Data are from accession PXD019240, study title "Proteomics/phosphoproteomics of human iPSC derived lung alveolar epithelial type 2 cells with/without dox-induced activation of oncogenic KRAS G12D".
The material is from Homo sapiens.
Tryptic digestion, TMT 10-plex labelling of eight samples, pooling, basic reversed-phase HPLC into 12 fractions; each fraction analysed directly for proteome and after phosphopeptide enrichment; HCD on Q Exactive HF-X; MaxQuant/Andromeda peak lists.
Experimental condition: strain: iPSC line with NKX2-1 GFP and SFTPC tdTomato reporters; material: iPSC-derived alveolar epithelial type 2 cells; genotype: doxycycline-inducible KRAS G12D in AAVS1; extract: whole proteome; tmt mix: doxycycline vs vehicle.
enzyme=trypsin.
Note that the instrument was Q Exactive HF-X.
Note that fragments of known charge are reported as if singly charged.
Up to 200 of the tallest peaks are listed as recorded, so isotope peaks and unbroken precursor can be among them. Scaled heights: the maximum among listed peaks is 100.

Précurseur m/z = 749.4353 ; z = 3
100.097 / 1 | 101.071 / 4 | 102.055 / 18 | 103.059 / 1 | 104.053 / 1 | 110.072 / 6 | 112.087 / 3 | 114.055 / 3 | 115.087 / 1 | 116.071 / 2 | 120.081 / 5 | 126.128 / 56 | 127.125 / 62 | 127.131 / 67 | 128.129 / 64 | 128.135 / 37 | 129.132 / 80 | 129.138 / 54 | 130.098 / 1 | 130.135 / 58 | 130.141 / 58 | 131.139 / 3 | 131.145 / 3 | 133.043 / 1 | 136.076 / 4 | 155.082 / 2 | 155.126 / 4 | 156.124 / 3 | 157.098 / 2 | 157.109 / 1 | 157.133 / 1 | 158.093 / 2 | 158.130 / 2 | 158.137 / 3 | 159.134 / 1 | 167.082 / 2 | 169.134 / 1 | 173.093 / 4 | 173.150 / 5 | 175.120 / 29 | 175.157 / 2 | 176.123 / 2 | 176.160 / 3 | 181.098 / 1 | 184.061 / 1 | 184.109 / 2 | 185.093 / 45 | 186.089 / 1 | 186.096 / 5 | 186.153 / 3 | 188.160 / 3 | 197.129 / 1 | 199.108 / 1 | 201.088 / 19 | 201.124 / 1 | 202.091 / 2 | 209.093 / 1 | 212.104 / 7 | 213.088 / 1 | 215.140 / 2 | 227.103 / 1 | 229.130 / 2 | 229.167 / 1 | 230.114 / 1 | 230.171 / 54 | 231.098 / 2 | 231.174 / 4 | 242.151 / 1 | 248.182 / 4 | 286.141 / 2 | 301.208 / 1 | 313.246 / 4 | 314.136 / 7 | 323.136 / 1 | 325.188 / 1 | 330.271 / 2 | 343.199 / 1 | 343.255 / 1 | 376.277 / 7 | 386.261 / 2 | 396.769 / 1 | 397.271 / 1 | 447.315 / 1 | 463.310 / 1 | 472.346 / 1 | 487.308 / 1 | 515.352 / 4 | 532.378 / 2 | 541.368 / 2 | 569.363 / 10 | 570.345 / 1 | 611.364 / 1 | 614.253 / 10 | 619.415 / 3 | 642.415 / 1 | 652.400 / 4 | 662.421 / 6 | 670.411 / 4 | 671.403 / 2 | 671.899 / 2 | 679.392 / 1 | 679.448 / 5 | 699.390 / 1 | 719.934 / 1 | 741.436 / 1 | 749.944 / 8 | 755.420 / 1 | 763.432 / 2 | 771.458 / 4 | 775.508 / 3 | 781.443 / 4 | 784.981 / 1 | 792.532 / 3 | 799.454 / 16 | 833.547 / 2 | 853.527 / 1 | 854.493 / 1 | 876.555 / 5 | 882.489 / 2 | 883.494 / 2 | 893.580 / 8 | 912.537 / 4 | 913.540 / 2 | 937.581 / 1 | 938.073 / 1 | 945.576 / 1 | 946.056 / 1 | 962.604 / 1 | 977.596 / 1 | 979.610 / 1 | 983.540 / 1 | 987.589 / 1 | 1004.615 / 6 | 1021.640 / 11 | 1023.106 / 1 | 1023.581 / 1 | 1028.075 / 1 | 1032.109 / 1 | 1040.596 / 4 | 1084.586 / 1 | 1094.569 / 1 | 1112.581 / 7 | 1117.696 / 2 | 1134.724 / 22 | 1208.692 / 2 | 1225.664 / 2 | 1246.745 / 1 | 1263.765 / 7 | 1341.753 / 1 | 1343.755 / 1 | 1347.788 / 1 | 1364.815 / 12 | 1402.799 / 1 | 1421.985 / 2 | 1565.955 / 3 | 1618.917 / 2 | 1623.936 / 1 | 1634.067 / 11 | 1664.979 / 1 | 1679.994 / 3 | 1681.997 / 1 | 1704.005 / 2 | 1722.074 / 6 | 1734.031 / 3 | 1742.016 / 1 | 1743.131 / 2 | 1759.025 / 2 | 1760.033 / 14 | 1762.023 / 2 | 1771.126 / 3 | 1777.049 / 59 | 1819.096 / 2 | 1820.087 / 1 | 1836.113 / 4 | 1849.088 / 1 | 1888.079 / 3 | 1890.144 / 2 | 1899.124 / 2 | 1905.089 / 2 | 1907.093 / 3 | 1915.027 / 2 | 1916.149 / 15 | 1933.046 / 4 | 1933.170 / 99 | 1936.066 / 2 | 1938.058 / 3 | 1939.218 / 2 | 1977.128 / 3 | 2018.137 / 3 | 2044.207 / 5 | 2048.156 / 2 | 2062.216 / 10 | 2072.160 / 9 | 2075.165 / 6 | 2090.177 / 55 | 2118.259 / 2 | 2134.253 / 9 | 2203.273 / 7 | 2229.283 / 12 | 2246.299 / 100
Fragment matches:
101.071: imm Q
102.055: imm E
103.059: imm E M+1
112.087: imm R-NH3
114.055: b1
120.081: imm F
126.128: reporter
127.125: reporter
127.131: reporter
128.129: reporter
128.135: reporter
129.132: reporter
129.138: reporter
130.135: reporter
130.141: reporter
131.139: reporter
131.145: reporter
157.098: a2
157.109: y1-H2O
158.093: y1-NH3
167.082: b2-H2O
175.120: y1
176.123: y1 M+1
185.093: b2
186.096: b2 M+1
230.171: cleaved tag
231.174: cleaved tag M+1
286.141: a3
314.136: b3
325.188: int. IQT-H2O
343.199: int. IQT
396.769: y4++
515.352: y2-NH3
532.378: y2
569.363: int. PNK(+229.16)
662.421: y3-NH3
670.411: int. PNK(+229.16)T
679.448: y3
775.508: y4-NH3
792.532: y4
799.454: int. PNK(+229.16)TE
854.493: a6
876.555: y5-NH3
882.489: b6
893.580: y5
912.537: int. PNK(+229.16)TEI
913.540: int. PNK(+229.16)TEI M+1
983.540: b7
1004.615: y6-NH3
1021.640: y6
1023.106: y13-NH3++
1028.075: b14-NH3++
1084.586: a8
1094.569: b8-H2O
1112.581: b8
1117.696: y7-NH3
1134.724: y7
1225.664: b9
1246.745: y8-NH3
1263.765: y8
1347.788: y9-NH3
1364.815: y9
1722.074: y10
1819.096: y11-NH3
1820.087: y11-NH3 M+1
1836.113: y11
1916.149: y12-NH3
1933.170: y12
2044.207: y13-H2O
2062.216: y13
2246.299: precursor
Call: (+42.01)-AAEPNK(+229.16)TEIQTLFK(+229.16)R (99%)
Mods: acetylation on the N-terminus, a TMT 6/10/11-plex tag on K6 and a TMT 6/10/11-plex tag on K14 | Molecular formula: C95[13C]8H170N24[15N]2O29 | Mass error: +0.2 ppm | Protein's organism: Homo sapiens | Neutral mass: 2245.284 Da | Residues the ladder does not order: none